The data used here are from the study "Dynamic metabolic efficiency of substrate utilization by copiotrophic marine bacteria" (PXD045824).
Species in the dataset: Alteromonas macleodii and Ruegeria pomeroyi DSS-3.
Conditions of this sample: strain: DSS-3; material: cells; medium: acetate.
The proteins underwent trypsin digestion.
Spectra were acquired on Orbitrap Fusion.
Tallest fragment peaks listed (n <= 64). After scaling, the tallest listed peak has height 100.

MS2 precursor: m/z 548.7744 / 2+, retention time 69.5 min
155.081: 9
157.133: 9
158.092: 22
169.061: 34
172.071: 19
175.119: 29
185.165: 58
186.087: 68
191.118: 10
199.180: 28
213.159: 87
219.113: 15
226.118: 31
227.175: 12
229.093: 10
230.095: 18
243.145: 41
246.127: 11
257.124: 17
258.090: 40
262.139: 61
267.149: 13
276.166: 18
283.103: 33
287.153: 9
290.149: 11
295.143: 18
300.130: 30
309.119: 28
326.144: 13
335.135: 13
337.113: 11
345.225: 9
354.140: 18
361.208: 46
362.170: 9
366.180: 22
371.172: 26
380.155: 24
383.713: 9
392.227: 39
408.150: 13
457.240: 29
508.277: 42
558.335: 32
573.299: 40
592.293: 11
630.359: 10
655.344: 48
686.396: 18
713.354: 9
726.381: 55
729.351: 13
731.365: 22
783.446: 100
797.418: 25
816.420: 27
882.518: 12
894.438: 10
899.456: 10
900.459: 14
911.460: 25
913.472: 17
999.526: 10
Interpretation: ANNAAFFVDK
Confidence: confident, 99%
Mass error: -0.6 ppm
Intensity explained: 36%
Cleavages seen: 7 of 9
From protein: Glycine dehydrogenase (decarboxylating) (gcvP, Q5LLG8)
Position in protein: 169-178
Protein's organism: Ruegeria pomeroyi
Stretches of unproven order: A1-N2, D9-K10
Labelled peaks: 262.14 (y2), 361.21 (y3), 508.28 (y4), 655.34 (y5), 726.38 (y6), 797.42 (y7), 911.46 (y8), 186.09 (b2), 300.13 (b3), 894.44 (y8-NH3), 169.06 (b2-NH3), 283.10 (b3-NH3), 354.14 (b4-NH3), 158.09 (a2), 257.12 (internal NAA), 290.15 (internal AAF), 362.17 (internal FVD), 366.18 (internal AFF)